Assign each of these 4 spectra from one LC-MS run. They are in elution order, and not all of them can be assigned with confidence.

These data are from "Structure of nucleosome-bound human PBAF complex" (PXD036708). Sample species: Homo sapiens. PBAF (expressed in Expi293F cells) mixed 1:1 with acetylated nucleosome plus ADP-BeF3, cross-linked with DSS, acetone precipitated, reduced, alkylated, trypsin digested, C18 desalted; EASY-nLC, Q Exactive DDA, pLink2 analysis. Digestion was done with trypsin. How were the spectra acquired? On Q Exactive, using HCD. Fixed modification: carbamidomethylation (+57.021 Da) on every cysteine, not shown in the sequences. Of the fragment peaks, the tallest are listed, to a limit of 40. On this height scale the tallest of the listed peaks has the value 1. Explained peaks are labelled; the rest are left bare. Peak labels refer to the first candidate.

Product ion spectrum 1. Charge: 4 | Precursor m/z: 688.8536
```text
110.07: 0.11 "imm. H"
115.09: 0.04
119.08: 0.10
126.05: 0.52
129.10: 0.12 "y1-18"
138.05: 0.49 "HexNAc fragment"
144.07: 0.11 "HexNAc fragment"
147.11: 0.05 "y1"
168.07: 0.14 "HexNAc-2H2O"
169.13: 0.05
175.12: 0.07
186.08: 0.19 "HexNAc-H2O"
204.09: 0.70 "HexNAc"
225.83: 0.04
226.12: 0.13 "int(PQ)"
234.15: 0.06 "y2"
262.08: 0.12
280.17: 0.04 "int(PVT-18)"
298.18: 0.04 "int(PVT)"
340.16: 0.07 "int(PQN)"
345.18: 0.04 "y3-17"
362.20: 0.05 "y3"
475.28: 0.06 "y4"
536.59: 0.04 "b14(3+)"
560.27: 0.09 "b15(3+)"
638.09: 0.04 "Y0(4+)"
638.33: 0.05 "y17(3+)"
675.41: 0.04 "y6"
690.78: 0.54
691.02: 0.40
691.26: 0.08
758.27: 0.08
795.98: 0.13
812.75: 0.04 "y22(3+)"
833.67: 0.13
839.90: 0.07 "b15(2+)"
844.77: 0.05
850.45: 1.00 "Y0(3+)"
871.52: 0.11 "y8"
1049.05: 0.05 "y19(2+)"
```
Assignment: IPQNPSPHTHQQQNAPVTVIQSK, carrying O-linked sugar of composition HexNAc1 (+203.079 Da) at an undetermined site - strong, 90%

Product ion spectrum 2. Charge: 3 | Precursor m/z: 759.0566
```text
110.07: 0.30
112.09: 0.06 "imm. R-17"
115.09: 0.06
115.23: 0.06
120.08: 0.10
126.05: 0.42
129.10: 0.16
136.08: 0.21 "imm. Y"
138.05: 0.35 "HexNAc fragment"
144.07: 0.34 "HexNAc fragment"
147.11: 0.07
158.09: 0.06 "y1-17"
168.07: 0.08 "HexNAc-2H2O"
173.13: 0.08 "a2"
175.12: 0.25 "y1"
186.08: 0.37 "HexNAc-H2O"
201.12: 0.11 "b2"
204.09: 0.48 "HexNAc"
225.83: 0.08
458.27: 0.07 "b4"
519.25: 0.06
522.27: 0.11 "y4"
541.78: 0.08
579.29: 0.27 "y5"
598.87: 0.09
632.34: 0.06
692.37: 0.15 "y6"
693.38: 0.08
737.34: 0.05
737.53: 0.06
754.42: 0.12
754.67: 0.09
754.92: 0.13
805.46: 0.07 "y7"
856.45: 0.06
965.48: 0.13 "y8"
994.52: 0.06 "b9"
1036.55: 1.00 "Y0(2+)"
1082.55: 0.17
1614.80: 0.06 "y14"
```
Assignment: LSTRPPPNMICLLGPSYR + O-linked sugar of composition HexNAc1 (+203.079 Da) (site open) - strong, 90%

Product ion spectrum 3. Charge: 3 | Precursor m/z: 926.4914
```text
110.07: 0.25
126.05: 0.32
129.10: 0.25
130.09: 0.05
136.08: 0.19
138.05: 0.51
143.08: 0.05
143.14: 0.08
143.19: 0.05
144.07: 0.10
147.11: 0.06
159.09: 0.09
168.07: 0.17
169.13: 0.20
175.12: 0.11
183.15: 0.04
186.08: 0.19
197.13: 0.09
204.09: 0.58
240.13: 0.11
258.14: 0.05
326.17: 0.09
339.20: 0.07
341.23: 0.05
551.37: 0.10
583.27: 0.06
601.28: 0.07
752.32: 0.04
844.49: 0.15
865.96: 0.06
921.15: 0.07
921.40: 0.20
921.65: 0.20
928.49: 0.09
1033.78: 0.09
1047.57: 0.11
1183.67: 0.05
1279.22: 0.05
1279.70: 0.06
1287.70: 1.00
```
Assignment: unknown

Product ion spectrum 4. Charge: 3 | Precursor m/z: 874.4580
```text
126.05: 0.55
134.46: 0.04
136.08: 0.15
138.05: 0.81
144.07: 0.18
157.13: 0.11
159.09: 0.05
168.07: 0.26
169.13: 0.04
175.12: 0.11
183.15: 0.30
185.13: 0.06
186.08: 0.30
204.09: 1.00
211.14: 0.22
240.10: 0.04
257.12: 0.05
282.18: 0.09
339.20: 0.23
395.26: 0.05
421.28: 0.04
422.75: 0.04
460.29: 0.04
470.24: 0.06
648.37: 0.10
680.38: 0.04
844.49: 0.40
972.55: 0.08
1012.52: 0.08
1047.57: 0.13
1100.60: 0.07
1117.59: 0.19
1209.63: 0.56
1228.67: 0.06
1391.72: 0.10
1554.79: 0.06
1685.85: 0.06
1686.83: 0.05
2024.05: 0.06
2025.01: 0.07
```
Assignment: unidentified